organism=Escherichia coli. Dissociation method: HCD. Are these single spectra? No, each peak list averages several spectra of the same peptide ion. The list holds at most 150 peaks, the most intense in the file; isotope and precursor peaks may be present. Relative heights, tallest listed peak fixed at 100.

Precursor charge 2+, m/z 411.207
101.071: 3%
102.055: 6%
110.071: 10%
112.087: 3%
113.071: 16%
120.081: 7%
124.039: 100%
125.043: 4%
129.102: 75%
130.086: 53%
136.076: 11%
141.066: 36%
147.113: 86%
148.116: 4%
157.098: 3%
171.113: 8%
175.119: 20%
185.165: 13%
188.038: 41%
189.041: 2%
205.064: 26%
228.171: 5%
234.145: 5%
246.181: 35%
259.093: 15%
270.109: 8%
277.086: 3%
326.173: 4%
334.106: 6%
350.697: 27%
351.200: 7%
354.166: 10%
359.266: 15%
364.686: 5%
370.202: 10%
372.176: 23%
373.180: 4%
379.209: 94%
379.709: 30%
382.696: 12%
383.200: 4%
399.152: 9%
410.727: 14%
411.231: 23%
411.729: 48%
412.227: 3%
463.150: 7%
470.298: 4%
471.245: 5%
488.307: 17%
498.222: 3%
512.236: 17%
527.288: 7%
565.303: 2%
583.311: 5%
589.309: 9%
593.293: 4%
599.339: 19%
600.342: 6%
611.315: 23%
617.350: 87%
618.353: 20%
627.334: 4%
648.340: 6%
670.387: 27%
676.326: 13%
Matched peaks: 147.113 -> y1 | 246.181 -> y2 | 359.266 -> y3 | 488.307 -> y4 | 617.350 -> y5 | 382.696 -> y6^2 | 205.064 -> b2 | 334.106 -> b3 | 463.150 -> b4 | 129.102 -> y1-H2O | 130.086 -> y1-NH3 | 228.171 -> y2-H2O | 470.298 -> y4-H2O | 599.339 -> y5-H2O | 350.697 -> y6-CH4SO^2 | 141.066 -> b2-CH4SO | 270.109 -> b3-CH4SO | 399.152 -> b4-CH4SO | 512.236 -> b5-CH4SO | 379.209 -> precursor-CH4SO^2 | 354.166 -> int(EEI-H2O) | 372.176 -> int(EEI) | 471.245 -> int(EEIV) | 102.055 -> imm E | 148.116 -> y1+i | 351.200 -> y6-CH4SO^2+i | 373.180 -> int(EEI)+i | 379.709 -> precursor-CH4SO^2+i | 383.200 -> y6^2+i | 600.342 -> y5-H2O+i | 618.353 -> y5+i
Assignment: GM(ox)EEIVK, probability 0.99
Mods: oxidation on M2 | Matched intensity: 61% | Bond coverage: 6 of 6 | Source protein: Hydrogenase-2 large chain (hybC, P0ACE0) | Residues the ladder does not order: none